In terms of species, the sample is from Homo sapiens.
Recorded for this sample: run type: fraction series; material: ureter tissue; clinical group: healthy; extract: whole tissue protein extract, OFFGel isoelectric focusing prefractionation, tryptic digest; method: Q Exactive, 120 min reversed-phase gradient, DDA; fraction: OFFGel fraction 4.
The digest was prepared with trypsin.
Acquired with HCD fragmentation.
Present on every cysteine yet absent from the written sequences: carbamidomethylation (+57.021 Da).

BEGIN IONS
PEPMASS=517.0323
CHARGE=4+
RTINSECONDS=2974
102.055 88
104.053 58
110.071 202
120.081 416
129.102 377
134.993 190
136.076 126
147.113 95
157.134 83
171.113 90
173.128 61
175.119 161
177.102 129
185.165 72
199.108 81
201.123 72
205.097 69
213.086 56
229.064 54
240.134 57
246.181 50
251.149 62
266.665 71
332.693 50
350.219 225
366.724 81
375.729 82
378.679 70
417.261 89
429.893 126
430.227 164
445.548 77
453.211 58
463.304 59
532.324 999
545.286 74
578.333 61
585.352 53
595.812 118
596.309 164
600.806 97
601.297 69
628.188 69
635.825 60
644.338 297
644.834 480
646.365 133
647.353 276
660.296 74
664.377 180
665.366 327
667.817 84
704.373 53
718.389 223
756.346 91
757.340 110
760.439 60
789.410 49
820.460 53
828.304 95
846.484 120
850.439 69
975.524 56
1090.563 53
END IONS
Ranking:
#1 IVHINSIPTN(deam)EKADPFLR | 60%
#2 IVHIN(deam)SIPTNEKADPFLR | 35%
Species: Homo sapiens
Fragment assignments, assuming the first: imm(E) (102.055); imm(H) (110.071); imm(F) (120.081); int(PT-CO) (171.113); int(SI-CO) (173.128); y1 (175.119); a2 (185.165); int(PT) (199.108); int(SI) (201.123); int(DP) (213.086); int(HI) (251.149); y4++ (266.665); b6++ (332.693); b3 (350.219); y3-H2O (417.261); y11+++ (430.227); b4 (463.304); y4 (532.324); y10++ (596.309); y11-H2O++ (635.825); y11++ (644.834); b6-H2O (646.365); y5 (647.353); b6 (664.377); b12-H2O++ (665.366); y6 (718.389); b7-NH3 (760.439); y7 (846.484); y8 (975.524); y9 (1090.563)